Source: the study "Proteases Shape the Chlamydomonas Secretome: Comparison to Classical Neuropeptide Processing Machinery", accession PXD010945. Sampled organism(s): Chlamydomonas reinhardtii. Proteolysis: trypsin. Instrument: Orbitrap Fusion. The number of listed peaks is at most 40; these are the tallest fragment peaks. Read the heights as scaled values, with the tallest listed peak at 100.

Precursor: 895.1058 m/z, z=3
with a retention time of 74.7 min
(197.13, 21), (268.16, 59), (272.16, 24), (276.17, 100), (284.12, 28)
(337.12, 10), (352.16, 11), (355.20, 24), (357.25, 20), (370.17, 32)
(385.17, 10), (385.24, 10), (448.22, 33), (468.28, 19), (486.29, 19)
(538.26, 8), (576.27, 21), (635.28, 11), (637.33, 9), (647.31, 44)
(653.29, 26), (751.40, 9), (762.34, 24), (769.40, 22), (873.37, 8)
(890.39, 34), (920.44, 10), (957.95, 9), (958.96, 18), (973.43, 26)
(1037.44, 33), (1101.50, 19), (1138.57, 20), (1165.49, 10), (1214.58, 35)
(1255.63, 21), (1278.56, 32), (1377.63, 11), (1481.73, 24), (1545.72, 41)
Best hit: ITAVTPGEPGSQPAVLQM[+15.9949]QDAQGDTR
Match probability: 99%
Formula: C111H183N33O42S
Precursor mass error: +1.4 ppm
Explained intensity: 82%
Backbone bonds with an ion: 14 of 25
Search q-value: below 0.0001
Source protein: FAD-binding domain-containing protein (CHLRE_02g096250v5, A0A2K3E1Z1)
Position in protein: 149-174
Taxon: Chlamydomonas reinhardtii
Order not shown by the fragments: I1-V4, P6-E8, P9-Q12, P13-A14, G23-D24, T25-R26
Annotated peaks:
* 276.17 = y2
* 448.22 = y4
* 576.27 = y5
* 647.31 = y6
* 762.34 = y7
* 890.39 = y8
* 1037.44 = y9
* 1165.49 = y10
* 1278.56 = y11
* 1377.63 = y12
* 1545.72 = y14
* 957.95 = y18^2
* 385.24 = b4
* 486.29 = b5
* 769.40 = b8
* 1138.57 = b12
* 873.37 = y8-17
* 973.43 = y9-64
* 1481.73 = y14-64
* 197.13 = b2-18
* 268.16 = b3-18
* 468.28 = b5-18
* 751.40 = b8-18
* 357.25 = a4
* 272.16 = int TAV
* 284.12 = int PGE
* 355.20 = int VTPG
* 370.17 = int PGSQ
* 385.17 = int TPGE
* 538.26 = int PGSQPA